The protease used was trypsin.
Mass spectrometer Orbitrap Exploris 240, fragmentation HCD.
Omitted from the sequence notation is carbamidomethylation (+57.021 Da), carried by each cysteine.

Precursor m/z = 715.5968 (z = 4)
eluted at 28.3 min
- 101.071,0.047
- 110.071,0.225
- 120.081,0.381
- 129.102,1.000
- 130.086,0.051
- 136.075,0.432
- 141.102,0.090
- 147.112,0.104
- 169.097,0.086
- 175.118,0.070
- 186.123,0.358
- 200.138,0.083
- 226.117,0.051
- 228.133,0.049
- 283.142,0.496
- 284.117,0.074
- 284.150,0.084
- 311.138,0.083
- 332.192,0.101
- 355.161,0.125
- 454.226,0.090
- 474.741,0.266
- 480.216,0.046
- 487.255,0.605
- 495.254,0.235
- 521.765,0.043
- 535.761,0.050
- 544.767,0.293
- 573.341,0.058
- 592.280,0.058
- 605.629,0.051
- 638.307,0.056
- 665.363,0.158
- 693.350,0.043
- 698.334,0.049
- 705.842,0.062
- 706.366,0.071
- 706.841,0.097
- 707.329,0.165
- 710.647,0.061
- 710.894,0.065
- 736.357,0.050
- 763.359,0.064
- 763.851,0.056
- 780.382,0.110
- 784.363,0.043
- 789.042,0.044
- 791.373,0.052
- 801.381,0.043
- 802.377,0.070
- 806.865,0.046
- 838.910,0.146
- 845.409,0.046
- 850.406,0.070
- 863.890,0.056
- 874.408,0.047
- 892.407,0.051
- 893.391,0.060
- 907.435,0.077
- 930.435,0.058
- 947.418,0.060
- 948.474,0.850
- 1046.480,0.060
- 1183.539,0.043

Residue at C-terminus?
Lysine [K].

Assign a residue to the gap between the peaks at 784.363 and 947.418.
The distance between the peaks is 163.055, which fits the residue mass of tyrosine (Y), 163.063.

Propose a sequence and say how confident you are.
FYGKNSSYVHGGLDSNGKPADAVYGQK 0.99

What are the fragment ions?
147.11 → y1
332.19 → y3
495.25 → y4
665.36 → y6
780.38 → y7
948.47 → y9
474.74 → y9(2+)
838.91 → y17(2+)
907.44 → y18(2+)
850.41 → y25(3+)
311.14 → b2
784.36 → b7
947.42 → b8
1046.48 → b9
1183.54 → b10
592.28 → b10(2+)
705.84 → b13(2+)
763.36 → b14(2+)
806.87 → b15(2+)
863.89 → b16(2+)
892.41 → b17(2+)
789.04 → b23(3+)
129.10 → y1-H2O
130.09 → y1-NH3
283.14 → a2
141.10 → PA-CO internal
169.10 → PA internal
186.12 → GK internal
228.13 → GGL internal
355.16 → PADA internal
454.23 → PADAV internal
101.07 → imm Q
110.07 → imm H
120.08 → imm F
136.08 → imm Y

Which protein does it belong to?
Ras GTPase-activating protein-binding protein 1 (G3BP1, Q13283), residues 33 to 59.

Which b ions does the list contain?
b2, b7, b8, b9, b10, b13, b14, b15, b16, b17 and b23.